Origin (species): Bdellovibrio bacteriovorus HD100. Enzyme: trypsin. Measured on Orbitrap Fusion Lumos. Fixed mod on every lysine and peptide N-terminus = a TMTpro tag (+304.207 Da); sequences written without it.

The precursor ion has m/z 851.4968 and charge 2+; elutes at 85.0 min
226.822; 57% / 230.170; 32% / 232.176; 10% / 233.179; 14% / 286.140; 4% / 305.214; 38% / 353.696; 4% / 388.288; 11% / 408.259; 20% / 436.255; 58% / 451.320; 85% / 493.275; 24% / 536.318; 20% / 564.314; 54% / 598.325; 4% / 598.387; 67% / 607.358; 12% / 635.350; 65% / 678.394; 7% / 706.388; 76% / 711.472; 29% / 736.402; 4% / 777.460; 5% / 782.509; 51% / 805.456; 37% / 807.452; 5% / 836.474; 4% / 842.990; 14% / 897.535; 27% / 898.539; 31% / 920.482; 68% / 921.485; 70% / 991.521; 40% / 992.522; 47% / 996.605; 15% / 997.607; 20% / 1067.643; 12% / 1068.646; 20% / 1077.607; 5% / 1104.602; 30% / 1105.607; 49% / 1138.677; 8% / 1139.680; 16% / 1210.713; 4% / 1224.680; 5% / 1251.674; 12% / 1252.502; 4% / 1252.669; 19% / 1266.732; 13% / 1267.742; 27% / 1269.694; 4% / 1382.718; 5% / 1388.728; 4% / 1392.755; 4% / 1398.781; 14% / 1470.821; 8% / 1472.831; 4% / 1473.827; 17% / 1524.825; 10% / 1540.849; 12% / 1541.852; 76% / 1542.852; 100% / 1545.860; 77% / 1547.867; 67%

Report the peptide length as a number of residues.
It has 11 residues.

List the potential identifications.
MGAAAVDALFK
Match probability: 0.99

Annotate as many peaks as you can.
286.140	AVD internal
305.214	cleaved tag
408.259	a1+
436.255	b1+
451.320	y1+
493.275	b2+
536.318	a3+
564.314	b3+
598.387	y2+
607.358	a4+
635.350	b4+
678.394	a5+
706.388	b5+
711.472	y3+
777.460	a6+
782.509	y4+
805.456	b6+
842.990	precursor-NH3++
897.535	y5+
898.539	y5+ isotope
920.482	b7+
921.485	b7+ isotope
991.521	b8+
992.522	b8+ isotope
996.605	y6+
1067.643	y7+
1104.602	b9+
1138.677	y8+
1251.674	b10+
1266.732	y10+

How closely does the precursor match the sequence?
The calculated value is m/z 851.4963, and the resulting error is +0.6 ppm.

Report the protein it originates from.
ATP-dependent 6-phosphofructokinase (pfkA, Q6MI00), residues 277 to 287.

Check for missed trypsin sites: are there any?
The peptide contains none.